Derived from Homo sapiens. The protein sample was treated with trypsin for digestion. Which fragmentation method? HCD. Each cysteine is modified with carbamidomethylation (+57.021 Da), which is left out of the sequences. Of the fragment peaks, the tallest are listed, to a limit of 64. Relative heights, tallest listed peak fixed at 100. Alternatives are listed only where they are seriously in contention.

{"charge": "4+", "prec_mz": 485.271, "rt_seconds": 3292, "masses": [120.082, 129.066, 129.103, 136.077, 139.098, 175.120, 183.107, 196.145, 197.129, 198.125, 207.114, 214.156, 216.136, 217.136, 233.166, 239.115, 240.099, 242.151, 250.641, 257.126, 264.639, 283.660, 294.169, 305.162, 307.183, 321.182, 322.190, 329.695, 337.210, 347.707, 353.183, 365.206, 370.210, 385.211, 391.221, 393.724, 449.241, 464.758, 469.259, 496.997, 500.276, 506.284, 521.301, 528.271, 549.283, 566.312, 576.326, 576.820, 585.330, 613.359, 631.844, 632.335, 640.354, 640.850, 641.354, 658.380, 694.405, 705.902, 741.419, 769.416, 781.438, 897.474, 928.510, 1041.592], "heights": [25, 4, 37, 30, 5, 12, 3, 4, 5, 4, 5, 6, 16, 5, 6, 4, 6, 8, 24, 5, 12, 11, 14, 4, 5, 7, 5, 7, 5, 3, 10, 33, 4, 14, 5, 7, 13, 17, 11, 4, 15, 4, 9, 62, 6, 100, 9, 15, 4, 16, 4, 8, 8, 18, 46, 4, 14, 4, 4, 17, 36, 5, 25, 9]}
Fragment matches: 175.120 [y1]; 322.190 [y2]; 469.259 [y3]; 566.312 [y4]; 283.660 [y4^2]; 694.405 [y5]; 347.707 [y5^2]; 781.438 [y6]; 391.221 [y6^2]; 928.510 [y7]; 464.758 [y7^2]; 1041.592 [y8]; 521.301 [y8^2]; 585.330 [y9^2]; 705.902 [y11^2]; 294.169 [b2]; 365.206 [b3]; 183.107 [b3^2]; 528.271 [b4]; 264.639 [b4^2]; 641.354 [b5]; 321.182 [b5^2]; 769.416 [b6]; 385.211 [b6^2]; 897.474 [b7]; 449.241 [b7^2]; 305.162 [y2-NH3]; 549.283 [y4-NH3]; 576.326 [y9-H2O^2]; 576.820 [y9-NH3^2]; 640.354 [y10-H2O^2]; 640.850 [y10-NH3^2]; 337.210 [a3]; 500.276 [a4]; 613.359 [a5]; 741.419 [a6]; 198.125 [int SK-H2O]; 214.156 [int LQ-CO]; 216.136 [int SK]; 242.151 [int LQ]; 257.126 [int QQ]; 370.210 [int LQQ]; 120.082 [Imm-F]; 136.077 [Imm-Y]
Assignment: RHAYLQQLFSKPFFR
Match confidence: near certain, 99%
Modifications: none; Elemental formula: C93H136N26O20; Monoisotopic mass: 1937.0424 Da; Source protein: Chondroitin sulfate synthase 3 (CHSY3, Q70JA7); Position in protein: 559-573; Taxon: Homo sapiens; Precursor neutral mass: 1937.055 Da; Order not fixed by the main ion series: R1-H2